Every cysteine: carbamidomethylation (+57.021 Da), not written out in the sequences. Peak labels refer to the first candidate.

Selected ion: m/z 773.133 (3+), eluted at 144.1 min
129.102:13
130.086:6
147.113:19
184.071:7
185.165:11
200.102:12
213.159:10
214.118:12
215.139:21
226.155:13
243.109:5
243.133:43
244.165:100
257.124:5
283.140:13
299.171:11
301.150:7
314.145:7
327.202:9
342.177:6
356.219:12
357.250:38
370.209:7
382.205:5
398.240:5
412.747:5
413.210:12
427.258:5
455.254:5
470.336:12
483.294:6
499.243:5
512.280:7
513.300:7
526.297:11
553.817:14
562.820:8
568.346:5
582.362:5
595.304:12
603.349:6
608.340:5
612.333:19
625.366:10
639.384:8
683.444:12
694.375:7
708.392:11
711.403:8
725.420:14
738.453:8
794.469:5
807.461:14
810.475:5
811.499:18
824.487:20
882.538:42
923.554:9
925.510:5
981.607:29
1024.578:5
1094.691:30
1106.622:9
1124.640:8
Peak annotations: 129.10 is y1-H2O, 130.09 is y1-NH3, 147.11 is y1, 185.17 is int(LV-CO), 200.10 is int(AQ), 213.16 is int(LV), 214.12 is int(VN), 215.14 is a2, 226.16 is y2-H2O, 243.11 is int(QN), 243.13 is b2, 244.17 is y2, 257.12 is int(ANA), 283.14 is int(VNS-H2O), 299.17 is int(LAN), 301.15 is int(VNS), 314.15 is int(AQN), 327.20 is int(NVI), 342.18 is int(QNV), 356.22 is b3, 357.25 is y3, 370.21 is int(LANA), 398.24 is int(NALV), 427.26 is b4, 470.34 is y4, 595.30 is b6-NH3, 612.33 is b6, 683.44 is y6, 708.39 is b7-NH3, 725.42 is b7, 738.45 is y14-H2O++, 794.47 is y7-NH3, 807.46 is b8-NH3, 811.50 is y7, 824.49 is b8, 882.54 is y8, 923.55 is b9, 981.61 is y9, 1094.69 is y10, 1106.62 is b11-H2O, 1124.64 is b11
Candidate: IELANALVVNSVLVAQNVILPK - 0.99
Modified residues: none
Formula: C106H185N27O30
Share of listed intensity explained: 81%
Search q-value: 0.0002
From protein: AAEL008829-PA (AaeL_AAEL008829, A0A1S4FKP5)
Species: Aedes aegypti
Neutral mass: 2316.377 Da

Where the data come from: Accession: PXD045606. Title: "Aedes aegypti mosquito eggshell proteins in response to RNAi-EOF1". The sample was sourced from Aedes aegypti aegypti. Sample conditions: material: eggshell from mature ovarian follicles; extract: 6 M guanidine hydrochloride extraction, gel band; time: 4 days after blood meal. Digestion protease: trypsin. What were the spectra measured on? Q Exactive Plus.